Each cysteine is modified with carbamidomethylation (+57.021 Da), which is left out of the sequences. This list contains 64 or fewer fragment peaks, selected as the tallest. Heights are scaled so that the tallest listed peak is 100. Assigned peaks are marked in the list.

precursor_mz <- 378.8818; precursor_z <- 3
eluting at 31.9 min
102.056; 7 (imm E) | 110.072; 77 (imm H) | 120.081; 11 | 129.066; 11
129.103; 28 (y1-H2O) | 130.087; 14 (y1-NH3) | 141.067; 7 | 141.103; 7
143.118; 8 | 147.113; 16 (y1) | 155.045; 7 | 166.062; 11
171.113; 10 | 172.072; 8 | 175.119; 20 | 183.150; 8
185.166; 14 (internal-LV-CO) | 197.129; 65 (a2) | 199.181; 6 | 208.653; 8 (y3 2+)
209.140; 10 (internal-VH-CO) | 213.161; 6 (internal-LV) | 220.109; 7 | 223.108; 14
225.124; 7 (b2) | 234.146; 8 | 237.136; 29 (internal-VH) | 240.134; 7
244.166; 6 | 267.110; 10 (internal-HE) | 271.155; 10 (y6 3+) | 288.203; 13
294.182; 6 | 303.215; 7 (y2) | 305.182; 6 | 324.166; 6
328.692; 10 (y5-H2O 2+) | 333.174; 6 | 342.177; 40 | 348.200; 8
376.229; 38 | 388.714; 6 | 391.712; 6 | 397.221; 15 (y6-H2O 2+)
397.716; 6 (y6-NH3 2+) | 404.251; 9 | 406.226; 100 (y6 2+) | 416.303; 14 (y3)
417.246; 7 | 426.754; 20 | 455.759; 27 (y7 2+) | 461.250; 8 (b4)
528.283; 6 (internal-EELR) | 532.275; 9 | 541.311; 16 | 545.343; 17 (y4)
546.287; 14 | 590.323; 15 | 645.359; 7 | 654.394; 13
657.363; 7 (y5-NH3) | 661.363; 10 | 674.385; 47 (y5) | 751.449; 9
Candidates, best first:
1. [-17.0265]-QLVHEELRK | high
Elemental formula: C50H83N15O15 | Precursor mass error: +3.8 ppm | Backbone bonds with an ion: 7 of 8 | Protein: Serine/threonine-protein kinase MRCK beta (Cdc42bpb, Q7TT49) | Position in protein: 891-899 | Residues whose order the peaks leave open: Q1-L2
Likely co-fragmented peptide: NGITPLHVASK (3+, m/z 379.55): b2 (172.07), y2 (234.15), y3 (305.18), y4 (404.25), y5 (541.31), y6 (654.39), y7 (751.45)

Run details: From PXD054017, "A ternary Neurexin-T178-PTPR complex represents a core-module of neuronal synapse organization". Organisms in this study: Mus musculus and Rattus norvegicus. Digestion: trypsin. Peptide fragmentation: HCD.